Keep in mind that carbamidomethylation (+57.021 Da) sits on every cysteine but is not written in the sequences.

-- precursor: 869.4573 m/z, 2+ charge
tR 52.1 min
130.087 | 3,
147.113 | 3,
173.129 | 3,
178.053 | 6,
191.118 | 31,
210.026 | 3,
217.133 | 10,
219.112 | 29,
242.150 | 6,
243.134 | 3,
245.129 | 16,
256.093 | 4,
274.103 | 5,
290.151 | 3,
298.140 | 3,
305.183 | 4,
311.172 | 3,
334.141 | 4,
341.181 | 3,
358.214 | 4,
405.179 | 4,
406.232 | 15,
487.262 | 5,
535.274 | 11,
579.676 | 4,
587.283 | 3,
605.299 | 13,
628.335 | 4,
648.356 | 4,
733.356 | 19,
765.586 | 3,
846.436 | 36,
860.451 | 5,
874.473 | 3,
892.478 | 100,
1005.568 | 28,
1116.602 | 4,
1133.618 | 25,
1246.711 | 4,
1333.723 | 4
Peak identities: 147.113 y1 +K | 305.183 y3 +SA | 406.232 y4 +T | 535.274 y5 +E | 648.356 y6 +L | 892.478 y8 +PF | 1005.568 y9 +I | 1133.618 y10 +Q | 1246.711 y11 +L | 1333.723 y12 +S | 219.112 b2 +AF | 290.151 b3 +A | 405.179 b4 +D | 605.299 b6 +SL | 733.356 b7 +Q | 846.436 b8 +I | 130.087 y1-NH3 | 874.473 y8-H2O | 1116.602 y10-NH3 | 587.283 b6-H2O | 191.118 a2 | 860.451 parent-H2O²⁺ | 217.133 internal PF-CO | 242.150 internal LQ | 243.134 internal LE | 245.129 internal PF | 256.093 internal ADS-H2O | 274.103 internal ADS | 334.141 internal FAD | 358.214 internal IPF
Top hit: AFADSLQIPFLETSAK
How sure: very strong, 99%
Alternative assignments: none close
Chemical formula: C80H124N18O25
Calculated mass: 1736.8985 Da
Precursor error: +0.9 ppm
Share of listed intensity explained: 92%
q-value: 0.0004
Protein: Ras-related protein Rab-1A (rab1A, P34139)
Organism: Dictyostelium discoideum
Precursor neutral mass: 1736.900 Da
Order taken from the database: A1-F2, P9-F10, S14-A15

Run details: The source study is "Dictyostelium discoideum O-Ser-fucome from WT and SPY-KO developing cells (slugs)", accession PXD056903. Sample source (organism): Dictyostelium discoideum. O-fucosylated proteins of Dictyostelium discoideum slugs were captured by immunoprecipitation with anti-O-Ser-fucose antibodies. Wild-type AX3 was compared with a spy knockout lacking the O-fucosyltransferase, using three biological replicates with three technical replicates each. Conditions of this sample: strain: AX3; genotype: wild type; treatment: immunoprecipitation with anti-O-Ser-fucose antibody; extract: anti-FOS immunoprecipitate. For digestion, trypsin was used. The fragmentation method was HCD, and the measurements were made on Q Exactive Plus.